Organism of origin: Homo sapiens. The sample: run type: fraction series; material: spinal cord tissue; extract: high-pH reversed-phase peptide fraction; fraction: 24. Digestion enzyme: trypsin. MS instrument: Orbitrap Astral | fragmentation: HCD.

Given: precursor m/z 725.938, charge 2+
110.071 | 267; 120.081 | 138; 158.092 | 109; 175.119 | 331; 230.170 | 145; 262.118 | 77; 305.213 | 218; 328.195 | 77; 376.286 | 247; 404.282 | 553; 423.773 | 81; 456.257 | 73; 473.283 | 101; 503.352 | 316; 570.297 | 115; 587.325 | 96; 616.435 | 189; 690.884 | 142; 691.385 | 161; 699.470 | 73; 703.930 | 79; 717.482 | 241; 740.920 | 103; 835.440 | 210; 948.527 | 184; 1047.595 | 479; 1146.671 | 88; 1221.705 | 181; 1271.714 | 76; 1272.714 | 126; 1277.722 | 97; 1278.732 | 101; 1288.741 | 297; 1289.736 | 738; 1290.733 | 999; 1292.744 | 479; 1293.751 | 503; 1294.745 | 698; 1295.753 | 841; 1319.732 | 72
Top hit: (tmtpro)-VVITFNQGLR (confidence 0.99)
PTMs: a TMTpro tag on the N-terminus; Molecular formula: C60[13C]7H112N16[15N]2O17; Explained intensity: 37%; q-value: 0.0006; Protein: Acetyl-coenzyme A synthetase 2-like, mitochondrial (ACSS1, Q9NUB1); Residues: 215-224; Species: Homo sapiens; Observed mass: 1449.861 Da; Order not shown by the fragments: Q7-L9
Labelled peaks:
175.12: y1
473.28: y4
587.33: y5
835.44: y7
948.53: y8
1047.60: y9
404.28: b1
503.35: b2
616.44: b3
717.48: b4
158.09: y1-NH3
328.20: y3-NH3
456.26: y4-NH3
570.30: y5-NH3
699.47: b4-H2O
376.29: a1
120.08: immonium F
305.21: intact tag